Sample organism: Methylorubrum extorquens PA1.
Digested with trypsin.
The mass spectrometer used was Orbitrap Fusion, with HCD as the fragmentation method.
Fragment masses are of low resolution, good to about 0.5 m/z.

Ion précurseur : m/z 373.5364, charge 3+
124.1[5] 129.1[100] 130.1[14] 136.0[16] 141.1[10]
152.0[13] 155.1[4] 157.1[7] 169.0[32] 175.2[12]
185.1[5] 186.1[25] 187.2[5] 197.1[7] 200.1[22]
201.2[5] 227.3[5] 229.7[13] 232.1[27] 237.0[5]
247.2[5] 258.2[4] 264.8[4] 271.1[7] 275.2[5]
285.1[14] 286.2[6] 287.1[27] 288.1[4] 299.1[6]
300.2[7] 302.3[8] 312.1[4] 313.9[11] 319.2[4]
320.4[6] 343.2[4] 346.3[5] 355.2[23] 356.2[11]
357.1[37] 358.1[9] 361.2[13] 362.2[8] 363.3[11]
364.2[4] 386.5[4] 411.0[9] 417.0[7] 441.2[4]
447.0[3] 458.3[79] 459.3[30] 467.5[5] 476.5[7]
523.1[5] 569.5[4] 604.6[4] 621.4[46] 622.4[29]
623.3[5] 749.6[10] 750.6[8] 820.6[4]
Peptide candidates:
- GQIAKYPEGR - 99%
Modified residues: none
Calculated mass: 1117.5880 Da
Error: -0.6 ppm
Explained intensity: 39%
Backbone bonds with an ion: 7 of 9
Taxon: Methylorubrum extorquens
Measured neutral mass: 1117.587 Da
Identified fragments:
- 136.0: Y immonium
- 157.1: y1-H2O
- 169.0: b2-NH3
- 175.2: y1
- 186.1: b2
- 229.7: y4^2+
- 232.1: y2
- 299.1: b3
- 361.2: y3
- 411.0: y7^2+
- 441.2: y4-NH3
- 458.3: y4
- 459.3: y4 isotope
- 467.5: y8^2+
- 621.4: y5